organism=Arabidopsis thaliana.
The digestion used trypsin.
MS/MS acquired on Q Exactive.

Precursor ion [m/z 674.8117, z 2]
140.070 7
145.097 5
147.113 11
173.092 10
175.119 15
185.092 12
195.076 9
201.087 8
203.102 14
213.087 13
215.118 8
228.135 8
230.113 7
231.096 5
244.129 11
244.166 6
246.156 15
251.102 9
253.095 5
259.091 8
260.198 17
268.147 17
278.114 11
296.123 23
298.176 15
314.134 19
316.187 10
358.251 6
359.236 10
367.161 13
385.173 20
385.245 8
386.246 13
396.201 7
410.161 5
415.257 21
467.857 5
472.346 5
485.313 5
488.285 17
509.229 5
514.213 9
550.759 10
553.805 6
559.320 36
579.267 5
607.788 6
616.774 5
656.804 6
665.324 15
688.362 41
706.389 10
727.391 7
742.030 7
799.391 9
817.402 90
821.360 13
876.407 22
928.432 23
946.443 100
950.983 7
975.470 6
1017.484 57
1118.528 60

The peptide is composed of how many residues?
12 residues long.

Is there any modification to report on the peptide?
No.

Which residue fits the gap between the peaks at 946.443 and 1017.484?
Subtraction gives 71.041, which matches the residue mass of alanine (A) (71.037).

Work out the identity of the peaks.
{"y1 +R": 175.119, "y2 +A": 246.156, "y3 +I": 359.236, "y4 +E": 488.285, "y5 +A": 559.320, "y6 +E": 688.362, "y7 +E": 817.402, "y8 +E": 946.443, "y9 +A": 1017.484, "y10 +T": 1118.528, "b2 +ET": 231.096, "y7-H2O": 799.391, "y8-H2O": 928.432, "y10-H2O(2+)": 550.759, "b2-H2O": 213.087, "b3-H2O": 314.134, "b4-H2O": 385.173, "b5-H2O": 514.213, "a2": 203.102, "internal-TA-CO": 145.097, "internal-TA": 173.092, "internal-AE": 201.087, "internal-EE": 259.091}

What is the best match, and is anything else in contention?
1. ETTAEEEAEIAR	99%